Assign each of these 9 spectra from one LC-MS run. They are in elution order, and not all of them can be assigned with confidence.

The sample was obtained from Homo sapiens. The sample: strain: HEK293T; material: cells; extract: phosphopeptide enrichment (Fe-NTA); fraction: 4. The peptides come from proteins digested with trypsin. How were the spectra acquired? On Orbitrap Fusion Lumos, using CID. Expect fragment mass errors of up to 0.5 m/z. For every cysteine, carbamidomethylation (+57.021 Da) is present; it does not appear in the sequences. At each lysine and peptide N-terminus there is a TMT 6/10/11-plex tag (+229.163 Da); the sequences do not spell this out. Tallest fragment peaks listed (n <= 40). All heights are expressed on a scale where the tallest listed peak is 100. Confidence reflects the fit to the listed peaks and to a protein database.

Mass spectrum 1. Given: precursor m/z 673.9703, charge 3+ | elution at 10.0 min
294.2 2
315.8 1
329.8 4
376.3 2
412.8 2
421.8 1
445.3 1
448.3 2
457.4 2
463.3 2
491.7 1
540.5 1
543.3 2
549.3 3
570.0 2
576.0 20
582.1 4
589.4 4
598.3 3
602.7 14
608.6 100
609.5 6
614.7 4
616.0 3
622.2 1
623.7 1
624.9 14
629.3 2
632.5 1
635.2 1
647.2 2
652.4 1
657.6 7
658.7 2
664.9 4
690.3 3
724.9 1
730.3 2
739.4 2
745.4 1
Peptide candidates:
  KAPSAS[+79.9663]DS[+79.9663]DS[+79.9663]K - 55%
  KAPS[+79.9663]AS[+79.9663]DSDS[+79.9663]K - 20%
  KAPS[+79.9663]AS[+79.9663]DS[+79.9663]DSK - 20%
Marked peaks, taking the likeliest candidate:
549.3	b_7-H3PO4^2
598.3	b_7^2
690.3	b_9-H3PO4^2
457.4	b_5^2

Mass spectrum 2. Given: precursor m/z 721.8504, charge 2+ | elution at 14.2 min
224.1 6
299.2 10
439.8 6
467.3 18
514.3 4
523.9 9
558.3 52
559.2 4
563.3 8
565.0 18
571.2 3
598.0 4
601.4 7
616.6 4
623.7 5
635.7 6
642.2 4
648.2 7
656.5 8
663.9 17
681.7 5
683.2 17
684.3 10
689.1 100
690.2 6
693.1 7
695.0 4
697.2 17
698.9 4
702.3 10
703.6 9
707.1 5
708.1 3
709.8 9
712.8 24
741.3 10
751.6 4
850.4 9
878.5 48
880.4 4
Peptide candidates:
  AAAAGLGHPAS[+79.9663]PGG - 99%
Marked peaks:
558.3	b_11-H3PO4^2
878.5	b_8
712.8	prec-H2O^2
467.3	y_6-H3PO4
565.0	y_6
741.3	b_7
702.3	y_7
299.2	y_4-H3PO4
850.4	a_8
523.9	b_10^2
656.5	a_6
514.3	b_4
571.2	b_5

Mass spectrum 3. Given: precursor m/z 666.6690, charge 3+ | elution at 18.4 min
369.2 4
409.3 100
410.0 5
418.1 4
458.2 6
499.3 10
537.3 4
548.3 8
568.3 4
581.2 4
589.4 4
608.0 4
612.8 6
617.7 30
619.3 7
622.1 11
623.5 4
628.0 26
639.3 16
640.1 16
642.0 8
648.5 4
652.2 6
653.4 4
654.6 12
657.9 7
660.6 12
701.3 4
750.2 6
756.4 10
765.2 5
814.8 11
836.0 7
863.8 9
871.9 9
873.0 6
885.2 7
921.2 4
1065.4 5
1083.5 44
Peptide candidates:
  PARPPS[+79.9663]PTEQEGAVPR - 99%
Marked peaks:
409.3	b_6-H3PO4^2
1083.5	y_10
660.6	prec-H2O^3
814.8	b_13^2 or b_14-H3PO4^2
622.1	b_9^2
499.3	y_5
756.4	y_7
863.8	b_14^2
548.3	b_8-H2O^2
612.8	b_9-H2O^2
765.2	b_13-H3PO4^2
537.3	b_3-NH3
701.3	b_11-H3PO4^2

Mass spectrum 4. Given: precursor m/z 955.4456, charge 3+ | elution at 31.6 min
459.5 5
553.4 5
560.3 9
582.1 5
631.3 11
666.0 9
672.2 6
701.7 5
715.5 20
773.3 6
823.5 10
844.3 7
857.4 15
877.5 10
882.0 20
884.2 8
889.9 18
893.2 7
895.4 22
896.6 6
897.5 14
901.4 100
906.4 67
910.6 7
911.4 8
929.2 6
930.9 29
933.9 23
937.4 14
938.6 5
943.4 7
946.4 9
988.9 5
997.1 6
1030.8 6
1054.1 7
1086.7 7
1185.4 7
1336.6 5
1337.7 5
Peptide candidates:
  KMEEEGVS[+79.9663]VSEM[+15.9949]EATGAQGPSR with an M+1 precursor - 95%
Marked peaks:
895.4	y_18-H3PO4^2
715.5	b_9-H3PO4^2
937.4	b_12-NH3^2 or b_12-H2O^2
631.3	b_7^2
823.5	b_11-H3PO4^2
666.0	b_8-H3PO4^2
946.4	b_12^2
844.3	y_9
672.2	y_7
997.1	b_14-H3PO4^2
773.3	y_8
553.4	b_5^2
1337.7	y_13 isotope
1336.6	y_13

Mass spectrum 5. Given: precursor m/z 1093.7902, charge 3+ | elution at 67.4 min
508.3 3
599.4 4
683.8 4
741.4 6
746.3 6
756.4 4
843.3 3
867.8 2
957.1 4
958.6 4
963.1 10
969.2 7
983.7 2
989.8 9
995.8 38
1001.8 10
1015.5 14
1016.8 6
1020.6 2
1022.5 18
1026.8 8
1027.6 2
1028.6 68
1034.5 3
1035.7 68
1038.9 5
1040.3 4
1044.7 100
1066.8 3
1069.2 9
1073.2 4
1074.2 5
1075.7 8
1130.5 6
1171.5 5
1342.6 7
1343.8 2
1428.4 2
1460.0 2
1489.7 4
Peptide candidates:
  SKGELMFDDS[+79.9663]S[+79.9663]DS[+79.9663]S[+79.9663]PEKQER - 40%
  S[+79.9663]KGELMFDDS[+79.9663]S[+79.9663]DSS[+79.9663]PEKQER - 10%
  other - 50%
Marked peaks, taking the likeliest candidate:
1035.7	b_19^3
1015.5	y_6
741.4	b_9^2
508.3	y_6^2

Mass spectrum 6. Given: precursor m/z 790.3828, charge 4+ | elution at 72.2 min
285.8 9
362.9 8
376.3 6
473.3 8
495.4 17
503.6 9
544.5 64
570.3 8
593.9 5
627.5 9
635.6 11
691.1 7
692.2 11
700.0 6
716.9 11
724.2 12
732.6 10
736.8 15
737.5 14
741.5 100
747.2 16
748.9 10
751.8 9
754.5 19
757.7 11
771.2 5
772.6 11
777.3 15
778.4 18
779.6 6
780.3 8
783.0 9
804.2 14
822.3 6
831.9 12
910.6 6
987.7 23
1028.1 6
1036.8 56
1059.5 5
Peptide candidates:
  NLS[+79.9663]PTPAS[+79.9663]PNQGPPPQVPVS[+79.9663]PGPPK - 65%
  NLSPT[+79.9663]PAS[+79.9663]PNQGPPPQVPVS[+79.9663]PGPPK - 15%
  NLS[+79.9663]PT[+79.9663]PASPNQGPPPQVPVS[+79.9663]PGPPK - 15%
Marked peaks, taking the likeliest candidate:
544.5	y_8^2
1036.8	b_17^2
987.7	b_17-H3PO4^2
754.5	y_13-H3PO4^2
777.3	b_12^2 or b_13-H3PO4^2
831.9	y_14^2
748.9	b_11^2
285.8	y_3^2
627.5	y_4
783.0	y_14-H3PO4^2
570.3	y_3
473.3	y_2
822.3	b_5
376.3	y_1
700.0	b_11-H3PO4^2
593.9	y_9^2
1059.5	b_8-H3PO4

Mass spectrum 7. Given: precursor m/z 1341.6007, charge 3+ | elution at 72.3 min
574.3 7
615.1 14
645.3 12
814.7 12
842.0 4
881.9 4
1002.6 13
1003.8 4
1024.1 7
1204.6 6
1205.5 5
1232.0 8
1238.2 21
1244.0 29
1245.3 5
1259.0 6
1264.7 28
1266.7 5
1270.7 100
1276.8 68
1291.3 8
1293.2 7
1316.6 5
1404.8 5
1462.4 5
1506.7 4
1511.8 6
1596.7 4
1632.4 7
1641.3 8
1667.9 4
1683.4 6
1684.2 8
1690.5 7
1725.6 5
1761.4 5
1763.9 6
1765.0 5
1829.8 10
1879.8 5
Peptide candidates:
  SSVAAPEKSS[+79.9663]S[+79.9663]NDS[+79.9663]VDEETAESDTSPVLEK - 15%
  SSVAAPEKS[+79.9663]S[+79.9663]S[+79.9663]NDSVDEETAESDTSPVLEK - 15%
  SSVAAPEKS[+79.9663]S[+79.9663]SNDS[+79.9663]VDEETAESDTSPVLEK - 10%
  SSVAAPEKS[+79.9663]SS[+79.9663]NDS[+79.9663]VDEETAESDTSPVLEK - 10%
  other - 50%
Marked peaks, taking the likeliest candidate:
1270.7	y_20^2
615.1	b_8^2
1002.6	y_7
814.7	y_5
645.3	b_5
1632.4	y_24-H2O^2
574.3	b_4
1204.6	y_9
1462.4	b_23-H3PO4^2
1316.6	y_10-NH3
1205.5	y_9 isotope
1725.6	y_26^2
1003.8	y_7 isotope

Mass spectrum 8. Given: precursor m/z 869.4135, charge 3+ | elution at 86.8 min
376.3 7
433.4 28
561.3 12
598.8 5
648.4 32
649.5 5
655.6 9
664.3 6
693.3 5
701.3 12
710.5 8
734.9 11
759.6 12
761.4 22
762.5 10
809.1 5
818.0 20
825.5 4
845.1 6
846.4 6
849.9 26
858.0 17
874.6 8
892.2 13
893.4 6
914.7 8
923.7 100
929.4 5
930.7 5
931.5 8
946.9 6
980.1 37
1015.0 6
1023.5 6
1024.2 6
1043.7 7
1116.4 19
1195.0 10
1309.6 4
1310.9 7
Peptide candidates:
  SFAEDIS[+79.9663]ADEDDQILSQGK - 98%
Marked peaks:
923.7	b_14^2
980.1	b_15^2
648.4	y_4
433.4	y_2
761.4	b_5-H2O or y_5
818.0	b_13-H3PO4^2
1116.4	b_18^2
858.0	y_13^2 or b_13-H2O^2
561.3	y_3
914.7	y_14^2 or b_14-H2O^2
376.3	y_1
664.3	b_4
649.5	y_4 isotope
809.1	y_13-H3PO4^2

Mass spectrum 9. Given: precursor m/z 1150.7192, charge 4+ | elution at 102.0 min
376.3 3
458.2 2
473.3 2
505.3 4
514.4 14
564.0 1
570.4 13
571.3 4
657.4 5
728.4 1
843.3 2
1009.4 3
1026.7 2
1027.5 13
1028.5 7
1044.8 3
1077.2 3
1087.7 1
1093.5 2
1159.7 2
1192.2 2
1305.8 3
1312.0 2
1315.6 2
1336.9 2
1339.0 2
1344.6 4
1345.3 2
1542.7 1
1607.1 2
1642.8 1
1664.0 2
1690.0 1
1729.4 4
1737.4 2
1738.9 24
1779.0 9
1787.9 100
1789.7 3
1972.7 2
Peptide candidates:
  FTM[+15.9949]DLDS[+79.9663]DEDFS[+79.9663]DFDEKT[+79.9663]DDEDFVPSDASPPK - 30%
  FT[+79.9663]M[+15.9949]DLDS[+79.9663]DEDFSDFDEKT[+79.9663]DDEDFVPSDASPPK - 20%
  FT[+79.9663]M[+15.9949]DLDS[+79.9663]DEDFS[+79.9663]DFDEKTDDEDFVPSDASPPK - 15%
  FT[+79.9663]M[+15.9949]DLDSDEDFS[+79.9663]DFDEKT[+79.9663]DDEDFVPSDASPPK - 15%
  other - 20%
Marked peaks, taking the likeliest candidate:
514.4	y_8^2
570.4	y_3
1027.5	y_8
1779.0	b_24-NH3^2
1028.5	y_8 isotope
657.4	y_4
571.3	y_3 isotope
505.3	y_8-H2O^2
376.3	y_1
1009.4	y_8-H2O
473.3	y_2
1972.7	b_14-H3PO4